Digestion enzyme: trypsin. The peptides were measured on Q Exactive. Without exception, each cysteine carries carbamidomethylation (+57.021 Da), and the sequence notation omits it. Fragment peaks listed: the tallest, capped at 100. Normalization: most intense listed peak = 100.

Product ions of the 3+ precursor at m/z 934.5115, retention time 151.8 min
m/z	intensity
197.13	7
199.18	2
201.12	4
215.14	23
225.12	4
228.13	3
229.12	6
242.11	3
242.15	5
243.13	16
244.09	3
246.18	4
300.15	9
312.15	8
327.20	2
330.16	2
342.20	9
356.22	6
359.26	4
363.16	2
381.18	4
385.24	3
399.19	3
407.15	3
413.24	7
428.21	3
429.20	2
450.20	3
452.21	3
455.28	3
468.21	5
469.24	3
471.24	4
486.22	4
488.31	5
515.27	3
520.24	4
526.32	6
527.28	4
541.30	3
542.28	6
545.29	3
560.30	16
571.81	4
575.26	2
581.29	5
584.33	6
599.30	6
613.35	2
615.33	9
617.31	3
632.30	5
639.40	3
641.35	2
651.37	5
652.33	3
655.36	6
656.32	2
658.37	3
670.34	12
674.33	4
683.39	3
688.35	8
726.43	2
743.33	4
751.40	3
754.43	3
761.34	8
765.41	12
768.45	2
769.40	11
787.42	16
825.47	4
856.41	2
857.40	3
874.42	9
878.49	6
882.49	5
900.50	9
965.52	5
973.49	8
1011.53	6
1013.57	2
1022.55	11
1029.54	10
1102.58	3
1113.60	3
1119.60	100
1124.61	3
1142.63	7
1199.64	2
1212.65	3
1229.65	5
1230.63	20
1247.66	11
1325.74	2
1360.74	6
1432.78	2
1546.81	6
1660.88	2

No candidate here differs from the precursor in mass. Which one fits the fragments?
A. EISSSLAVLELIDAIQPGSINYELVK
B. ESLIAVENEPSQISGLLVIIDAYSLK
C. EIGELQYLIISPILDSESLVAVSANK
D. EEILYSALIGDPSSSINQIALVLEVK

A fits best.

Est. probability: 99%
Matched peaks: 246.18 y2 +VK, 359.26 y3 +L, 488.31 y4 +E, 651.37 y5 +Y, 765.41 y6 +N, 878.49 y7 +I, 965.52 y8 +S, 1022.55 y9 +G, 1119.60 y10 +P, 560.30 y10++, 1247.66 y11 +Q, 1360.74 y12 +I, 1546.81 y14 +DA, 243.13 b2 +EI, 330.16 b3 +S, 617.31 b6 +SSL, 688.35 b7 +A, 787.42 b8 +V, 900.50 b9 +L, 1029.54 b10 +E, 1142.63 b11 +L, 1229.65 y11-H2O, 1230.63 y11-NH3, 615.33 y11-H2O++, 225.12 b2-H2O, 312.15 b3-H2O, 399.19 b4-H2O, 486.22 b5-H2O, 599.30 b6-H2O, 670.34 b7-H2O, 769.40 b8-H2O, 882.49 b9-H2O, 1011.53 b10-H2O, 1124.61 b11-H2O, 215.14 a2, 201.12 IS internal, 228.13 IN internal, 229.12 ID internal, 242.11 PGS internal, 242.15 IQ internal, 300.15 IDA internal, 342.20 VLE internal, 356.22 LEL internal, 407.15 NYE internal, 413.24 AVLE internal, 428.21 DAIQ internal, 455.28 VLEL internal, 469.24 PGSIN internal, 471.24 ELID internal, 520.24 INYE internal, 632.30 PGSINY internal